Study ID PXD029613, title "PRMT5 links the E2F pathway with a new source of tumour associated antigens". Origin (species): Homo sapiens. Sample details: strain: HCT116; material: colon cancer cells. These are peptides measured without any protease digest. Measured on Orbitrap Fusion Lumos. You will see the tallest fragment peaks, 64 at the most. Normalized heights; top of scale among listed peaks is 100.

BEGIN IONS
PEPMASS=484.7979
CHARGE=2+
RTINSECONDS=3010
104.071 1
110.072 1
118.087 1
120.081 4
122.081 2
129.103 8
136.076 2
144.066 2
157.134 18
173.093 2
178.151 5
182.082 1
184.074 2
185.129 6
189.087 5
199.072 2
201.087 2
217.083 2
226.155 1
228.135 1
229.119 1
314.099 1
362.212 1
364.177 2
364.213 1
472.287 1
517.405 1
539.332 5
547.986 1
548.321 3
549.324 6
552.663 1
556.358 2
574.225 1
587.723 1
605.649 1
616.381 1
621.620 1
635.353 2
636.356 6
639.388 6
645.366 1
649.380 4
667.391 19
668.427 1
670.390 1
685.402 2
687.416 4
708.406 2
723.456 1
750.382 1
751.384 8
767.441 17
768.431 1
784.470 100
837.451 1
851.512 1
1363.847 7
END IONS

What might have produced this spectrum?
- ALPARLTQV - high, 99%

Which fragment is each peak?
118.087 = y1; 616.381 = y5; 687.416 = y6; 784.470 = y7; 185.129 = b2; 723.456 = b7; 851.512 = b8; 228.135 = y2-H2O; 229.119 = y2-NH3; 670.390 = y6-NH3; 767.441 = y7-NH3; 157.134 = a2; 539.332 = PARLT internal; 667.391 = PARLTQ internal

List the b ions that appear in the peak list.
b2, b7 and b8.

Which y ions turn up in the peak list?
y1, y5, y6 and y7.

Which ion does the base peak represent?
You are looking at y7 at m/z 784.470, which corresponds to the last 7 residues (PARLTQV), charge 1+.